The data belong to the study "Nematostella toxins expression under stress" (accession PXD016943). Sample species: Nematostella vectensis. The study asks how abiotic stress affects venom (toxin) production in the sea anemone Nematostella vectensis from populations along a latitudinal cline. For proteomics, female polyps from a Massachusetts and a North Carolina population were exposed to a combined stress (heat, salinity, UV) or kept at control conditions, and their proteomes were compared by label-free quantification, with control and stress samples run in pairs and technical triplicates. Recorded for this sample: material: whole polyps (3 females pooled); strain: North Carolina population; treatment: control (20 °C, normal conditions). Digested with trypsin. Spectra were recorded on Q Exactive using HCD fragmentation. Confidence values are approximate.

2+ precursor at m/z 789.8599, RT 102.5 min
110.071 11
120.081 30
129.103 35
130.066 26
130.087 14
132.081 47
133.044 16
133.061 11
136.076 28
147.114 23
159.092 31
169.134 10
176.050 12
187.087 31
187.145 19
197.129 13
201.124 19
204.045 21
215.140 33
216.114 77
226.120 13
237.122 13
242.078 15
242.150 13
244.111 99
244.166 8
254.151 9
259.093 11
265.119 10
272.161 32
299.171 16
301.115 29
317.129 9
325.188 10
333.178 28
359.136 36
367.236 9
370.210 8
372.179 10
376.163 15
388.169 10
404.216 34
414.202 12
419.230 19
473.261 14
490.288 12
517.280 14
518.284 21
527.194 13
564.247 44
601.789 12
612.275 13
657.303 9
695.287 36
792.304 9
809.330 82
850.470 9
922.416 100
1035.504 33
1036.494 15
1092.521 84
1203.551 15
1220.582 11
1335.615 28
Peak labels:
  129.103 y(1)-18
  130.087 y(1)-17
  133.044 imm. C(cam)
  147.114 y(1)
  159.092 imm. W
  216.114 a(2)
  244.111 b(2)
  299.171 int(QGL)
  301.115 int(DQG)
  333.178 y(3)
  359.136 b(3)
  404.216 y(4)
  414.202 int(DQGL)
  527.194 b(5)-17
  564.247 y(5)
  601.789 y(11)-18(2+)
  657.303 b(6)
  695.287 y(6)
  792.304 y(7)-17
  809.330 y(7)
  922.416 y(8)
  1035.504 y(9)
  1092.521 y(10)
  1203.551 y(11)-17
  1220.582 y(11)
  1335.615 y(12)
Top hit: GWDQGLLNMC(+57.02)AGEK, confident
Mods: carbamidomethylation on C10; Formula: C66H103N19O22S2; Precursor mass error: +5.4 ppm; Cleavages seen: 11 of 13; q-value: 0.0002; Source protein: peptidylprolyl isomerase (NEMVEDRAFT_v1g28706, A7S7R3); Position in protein: 77-90; Observed mass: 1577.705 Da; Order taken from the database: G1-W2, G12-E13